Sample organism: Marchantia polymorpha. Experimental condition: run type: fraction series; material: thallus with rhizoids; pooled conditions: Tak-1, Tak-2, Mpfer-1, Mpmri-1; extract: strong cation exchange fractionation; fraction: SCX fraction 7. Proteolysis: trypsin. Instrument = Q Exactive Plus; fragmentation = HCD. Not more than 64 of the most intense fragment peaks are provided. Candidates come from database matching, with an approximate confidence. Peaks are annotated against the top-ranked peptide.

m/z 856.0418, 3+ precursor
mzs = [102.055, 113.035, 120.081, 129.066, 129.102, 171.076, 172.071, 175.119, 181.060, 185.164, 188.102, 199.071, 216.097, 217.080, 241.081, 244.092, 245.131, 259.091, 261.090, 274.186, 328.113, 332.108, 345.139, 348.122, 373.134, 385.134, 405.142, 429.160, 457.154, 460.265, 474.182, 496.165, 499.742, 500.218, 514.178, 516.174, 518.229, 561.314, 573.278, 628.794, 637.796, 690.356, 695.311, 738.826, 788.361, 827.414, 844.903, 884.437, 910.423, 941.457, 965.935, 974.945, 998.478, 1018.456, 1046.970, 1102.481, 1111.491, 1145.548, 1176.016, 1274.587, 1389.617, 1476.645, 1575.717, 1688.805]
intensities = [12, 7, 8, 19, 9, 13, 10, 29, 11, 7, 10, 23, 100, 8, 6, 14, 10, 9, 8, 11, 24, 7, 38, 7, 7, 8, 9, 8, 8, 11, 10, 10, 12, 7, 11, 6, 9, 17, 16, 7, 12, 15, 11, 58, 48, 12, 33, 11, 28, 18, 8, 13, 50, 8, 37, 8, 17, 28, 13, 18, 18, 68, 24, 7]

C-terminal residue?
Residue: arginine (R).

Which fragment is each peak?
m/z 175.119: y1 +R
m/z 274.186: y2 +V
m/z 460.265: y3 +W
m/z 561.314: y4 +T
m/z 690.356: y5 +E
m/z 827.414: y6 +H
m/z 884.437: y7 +G
m/z 941.457: y8 +G
m/z 998.478: y9 +G
m/z 499.742: y9++
m/z 1145.548: y10 +F
m/z 573.278: y10++
m/z 1274.587: y11 +E
m/z 637.796: y11++
m/z 1389.617: y12 +D
m/z 695.311: y12++
m/z 1476.645: y13 +S
m/z 738.826: y13++
m/z 1575.717: y14 +V
m/z 788.361: y14++
m/z 1688.805: y15 +L
m/z 844.903: y15++
m/z 910.423: y16++ +M
m/z 974.945: y17++ +E
m/z 1018.456: y18++ +S
m/z 1046.970: y19++ +G
m/z 1111.491: y20++ +E
m/z 1176.016: y21++ +E
m/z 216.097: b2 +TN
m/z 345.139: b3 +E
m/z 474.182: b4 +E
m/z 628.794: y11-H2O++
m/z 965.935: y17-H2O++
m/z 1102.481: y20-H2O++
m/z 199.071: b2-NH3
m/z 328.113: b3-NH3
m/z 457.154: b4-NH3
m/z 514.178: b5-NH3
m/z 188.102: a2
m/z 172.071: internal-GGG
m/z 217.080: internal-SE
m/z 241.081: internal-EE-H2O
m/z 244.092: internal-NE
m/z 245.131: internal-ML
m/z 259.091: internal-EE
m/z 261.090: internal-EM
m/z 332.108: internal-SDE
m/z 348.122: internal-SEM
m/z 373.134: internal-NEE
m/z 405.142: internal-GSEM
m/z 102.055: imm(E)
m/z 120.081: imm(F)

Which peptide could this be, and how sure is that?
TNEEGSEMLVSDEFGGGHETWVR [99%]

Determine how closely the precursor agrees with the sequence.
By calculation the m/z is 856.0432, which means an error of -1.6 ppm.

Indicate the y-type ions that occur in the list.
y1, y2, y3, y4, y5, y6, y7, y8, y9, y10, y11, y12, y13, y14, y15, y16, y17, y18, y19, y20 and y21.

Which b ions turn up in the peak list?
b2, b3 and b4.